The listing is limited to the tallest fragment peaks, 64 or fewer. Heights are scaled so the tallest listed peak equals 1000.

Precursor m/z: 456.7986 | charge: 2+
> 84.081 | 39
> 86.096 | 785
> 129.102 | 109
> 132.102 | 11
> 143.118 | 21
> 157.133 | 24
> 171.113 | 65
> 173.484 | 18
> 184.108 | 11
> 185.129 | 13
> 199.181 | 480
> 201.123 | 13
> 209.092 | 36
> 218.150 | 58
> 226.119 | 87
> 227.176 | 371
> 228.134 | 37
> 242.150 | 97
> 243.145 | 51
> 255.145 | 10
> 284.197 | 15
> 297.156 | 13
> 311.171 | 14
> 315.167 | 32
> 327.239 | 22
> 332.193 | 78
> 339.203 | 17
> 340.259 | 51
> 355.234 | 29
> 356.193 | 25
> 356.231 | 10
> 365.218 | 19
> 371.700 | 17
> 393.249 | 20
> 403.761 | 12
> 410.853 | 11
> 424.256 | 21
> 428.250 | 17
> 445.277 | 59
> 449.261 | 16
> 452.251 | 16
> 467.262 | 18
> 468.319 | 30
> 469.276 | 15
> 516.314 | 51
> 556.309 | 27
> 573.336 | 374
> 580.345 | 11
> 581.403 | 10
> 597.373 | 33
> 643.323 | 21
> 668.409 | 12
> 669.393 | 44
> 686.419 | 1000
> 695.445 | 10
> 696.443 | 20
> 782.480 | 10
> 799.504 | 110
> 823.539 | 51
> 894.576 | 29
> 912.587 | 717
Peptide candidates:
1) LLLGALNKA - high
Mods: none
Molecular formula: C42H77N11O11
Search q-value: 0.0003
From protein: Protocadherin gamma-C3 (PCDHGC3, Q9UN70)
Residues: 21-29
Neutral mass: 911.583 Da
What each peak is:
- 84.081: imm(K-NH3)
- 86.096: imm(L/I)
- 143.118: internal-LG-CO
- 157.133: internal-AL-CO
- 171.113: internal-LG
- 185.129: internal-AL
- 199.181: a_2
- 201.123: y_2-NH3
- 218.150: y_2
- 227.176: b_2
- 228.134: internal-LN
- 242.150: internal-LGA
- 243.145: internal-NK
- 284.197: internal-LLG
- 315.167: y_3-NH3
- 332.193: y_3
- 340.259: b_3
- 355.234: internal-LLGA
- 356.193: internal-GALN
- 356.231: internal-LNK
- 403.761: b_8-NH3^2+
- 428.250: y_4-NH3
- 445.277: y_4
- 468.319: b_5
- 516.314: y_5
- 556.309: y_6-NH3
- 573.336: y_6
- 581.403: b_6
- 669.393: y_7-NH3
- 686.419: y_7
- 695.445: b_7
- 782.480: y_8-NH3
- 799.504: y_8
- 823.539: b_8
- 912.587: precursor

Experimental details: The sample derives from Homo sapiens. Recorded for this sample: run type: fraction series; strain: SK-N-MC expressing HLA-A*02:01; material: cells; health: Ewing sarcoma; treatment: untreated; extract: HLA class I peptides (bb7.2 immunoprecipitation); fraction: 3. No protease digestion was performed before the peptides were measured. Source instrument: Orbitrap Fusion.